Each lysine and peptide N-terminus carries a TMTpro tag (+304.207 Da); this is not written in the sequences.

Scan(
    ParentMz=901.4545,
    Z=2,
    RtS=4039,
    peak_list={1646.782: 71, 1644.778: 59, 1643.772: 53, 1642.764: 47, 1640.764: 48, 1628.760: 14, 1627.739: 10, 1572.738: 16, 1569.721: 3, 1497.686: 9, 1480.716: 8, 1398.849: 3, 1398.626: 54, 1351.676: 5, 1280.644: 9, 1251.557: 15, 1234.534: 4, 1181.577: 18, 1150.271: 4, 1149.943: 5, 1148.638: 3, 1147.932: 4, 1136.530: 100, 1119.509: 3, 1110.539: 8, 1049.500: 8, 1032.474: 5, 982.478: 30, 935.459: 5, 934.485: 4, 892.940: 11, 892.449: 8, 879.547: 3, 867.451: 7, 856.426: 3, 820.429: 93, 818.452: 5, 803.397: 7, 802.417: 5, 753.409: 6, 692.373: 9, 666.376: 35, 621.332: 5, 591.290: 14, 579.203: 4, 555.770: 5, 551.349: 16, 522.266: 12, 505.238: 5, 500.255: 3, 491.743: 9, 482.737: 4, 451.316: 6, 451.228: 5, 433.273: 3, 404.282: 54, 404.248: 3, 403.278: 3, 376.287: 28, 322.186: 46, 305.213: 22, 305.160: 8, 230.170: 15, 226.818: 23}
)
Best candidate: VFDSNDQAVAEFR (99%)
Modifications: only the fixed ones | Theoretical neutral mass: 1800.8967 Da | Backbone bonds with an ion: 11 of 12 | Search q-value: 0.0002 | From protein: DUF4442 domain-containing protein (Bd3581, Q6MHG4) | Order taken from the database: F12-R13
Identified fragments: [(305.160, "y2-NH3"), (305.213, "intact tag"), (322.186, "y2"), (376.287, "a1"), (404.282, "b1"), (451.228, "y3"), (505.238, "y4-NH3"), (522.266, "y4"), (551.349, "b2"), (621.332, "y5"), (666.376, "b3"), (692.373, "y6"), (753.409, "b4"), (802.417, "y7-H2O"), (803.397, "y7-NH3"), (820.429, "y7"), (867.451, "b5"), (892.449, "precursor-H2O^2+"), (892.940, "precursor-NH3^2+"), (935.459, "y8"), (982.478, "b6"), (1032.474, "y9-NH3"), (1049.500, "y9"), (1110.539, "b7"), (1119.509, "y10-NH3"), (1136.530, "y10"), (1181.577, "b8"), (1234.534, "y11-NH3"), (1251.557, "y11"), (1280.644, "b9"), (1351.676, "b10"), (1398.626, "y12"), (1480.716, "b11")]

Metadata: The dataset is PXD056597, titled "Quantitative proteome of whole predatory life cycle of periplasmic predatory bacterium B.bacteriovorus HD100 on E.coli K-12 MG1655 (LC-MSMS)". The biological material was derived from Bdellovibrio bacteriovorus HD100. Sample details: strain: HD100 and K-12 MG1655; material: cell pellet; genotype: wild type; medium: Ca/HEPES buffer. Enzymatic digestion was performed using trypsin. MS/MS acquired on Orbitrap Fusion Lumos.